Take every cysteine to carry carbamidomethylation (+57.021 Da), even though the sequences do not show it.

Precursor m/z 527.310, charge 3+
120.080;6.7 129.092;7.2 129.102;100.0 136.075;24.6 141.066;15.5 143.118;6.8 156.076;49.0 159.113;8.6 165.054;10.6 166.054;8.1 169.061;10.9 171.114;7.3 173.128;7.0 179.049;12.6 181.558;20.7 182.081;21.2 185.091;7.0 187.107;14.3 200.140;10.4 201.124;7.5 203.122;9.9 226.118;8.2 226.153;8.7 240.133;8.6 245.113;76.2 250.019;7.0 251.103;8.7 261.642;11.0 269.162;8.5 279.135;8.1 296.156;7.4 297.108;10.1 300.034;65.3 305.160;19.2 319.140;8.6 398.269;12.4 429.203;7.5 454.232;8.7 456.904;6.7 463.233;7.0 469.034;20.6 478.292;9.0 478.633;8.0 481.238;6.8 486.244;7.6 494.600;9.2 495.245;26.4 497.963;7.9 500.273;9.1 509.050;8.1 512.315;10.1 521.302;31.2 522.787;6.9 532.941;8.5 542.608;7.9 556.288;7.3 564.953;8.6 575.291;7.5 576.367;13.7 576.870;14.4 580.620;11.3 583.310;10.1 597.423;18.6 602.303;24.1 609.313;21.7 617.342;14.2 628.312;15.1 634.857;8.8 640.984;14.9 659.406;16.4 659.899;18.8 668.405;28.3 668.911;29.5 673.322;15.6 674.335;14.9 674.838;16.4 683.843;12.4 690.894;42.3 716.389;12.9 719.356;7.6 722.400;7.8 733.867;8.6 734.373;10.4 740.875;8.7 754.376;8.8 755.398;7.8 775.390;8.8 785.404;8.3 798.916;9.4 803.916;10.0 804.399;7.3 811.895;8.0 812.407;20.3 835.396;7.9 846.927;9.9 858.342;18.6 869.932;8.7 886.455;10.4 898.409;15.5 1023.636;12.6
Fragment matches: {"y2 +PE": 245.113, "y4 +PS": 429.203, "y7 +LDK": 785.404, "y8 +T": 886.455, "y12^2": 690.894, "b2 +AK": 200.140, "b5 +IRK": 597.423, "b7^2 +PT": 398.269, "b9 +LD": 1023.636, "b9^2": 512.315, "b10^2 +K": 576.367, "b12^2 +PS": 668.405, "b12-H2O^2": 659.406, "b12-NH3^2": 659.899, "precursor-H2O^3": 521.302, "b10^2 M+1": 576.870, "b12^2 M+1": 668.911}
Possible sequences: {"AKIRKPTLDKPSPE": "99%"}
Bond coverage: 7 of 13
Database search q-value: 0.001
Protein match: Very-long-chain 3-oxoacyl-CoA reductase (HSD17B12, Q53GQ0)
Neutral mass: 1578.908 Da
Specificity: one end was not made by the enzyme

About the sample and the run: The sample is from Homo sapiens. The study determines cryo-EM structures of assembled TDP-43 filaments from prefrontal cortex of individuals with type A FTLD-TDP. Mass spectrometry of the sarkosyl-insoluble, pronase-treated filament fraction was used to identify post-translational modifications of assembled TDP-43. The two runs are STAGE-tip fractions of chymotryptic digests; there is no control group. Protein digestion was performed with chymotrypsin. Fragment spectra were generated by HCD and measured on Orbitrap Eclipse.